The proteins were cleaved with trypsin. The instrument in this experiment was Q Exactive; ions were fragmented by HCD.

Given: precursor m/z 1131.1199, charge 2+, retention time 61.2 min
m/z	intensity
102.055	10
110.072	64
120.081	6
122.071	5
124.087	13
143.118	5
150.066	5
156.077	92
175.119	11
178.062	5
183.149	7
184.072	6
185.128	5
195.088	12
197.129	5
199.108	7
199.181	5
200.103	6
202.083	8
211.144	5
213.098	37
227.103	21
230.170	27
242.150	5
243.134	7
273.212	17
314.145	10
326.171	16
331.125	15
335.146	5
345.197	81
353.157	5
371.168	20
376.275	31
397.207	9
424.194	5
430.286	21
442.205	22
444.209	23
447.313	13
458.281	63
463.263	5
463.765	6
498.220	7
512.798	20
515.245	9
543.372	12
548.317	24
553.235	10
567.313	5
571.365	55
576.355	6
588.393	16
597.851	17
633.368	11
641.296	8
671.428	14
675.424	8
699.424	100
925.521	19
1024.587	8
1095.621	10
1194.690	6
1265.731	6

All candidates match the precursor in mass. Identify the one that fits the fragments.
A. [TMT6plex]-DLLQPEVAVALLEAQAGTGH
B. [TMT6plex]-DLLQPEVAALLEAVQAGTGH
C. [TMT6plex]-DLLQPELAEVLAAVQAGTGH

The answer is A.

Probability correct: 99%
Peak identities: 102.06 (immonium E); 110.07 (immonium H); 156.08 (y1); 185.13 (internal AL); 195.09 (y2-H2O); 199.11 (internal PE-CO); 200.10 (internal AQ); 213.10 (y2); 227.10 (internal PE); 230.17 (tag ion); 242.15 (internal LQ); 243.13 (internal LE); 314.15 (y3); 326.17 (internal PEV); 345.20 (b1); 353.16 (y4-H2O); 371.17 (y4); 397.21 (internal PEVA); 424.19 (y5-H2O); 430.29 (a2); 442.21 (y5); 458.28 (b2); 543.37 (a3); 553.24 (y6-NH3); 567.31 (internal PEVAVA); 571.37 (b3); 641.30 (y7); 671.43 (a4); 699.42 (b4); 925.52 (b6); 1024.59 (b7); 1095.62 (b8); 1194.69 (b9); 1265.73 (b10)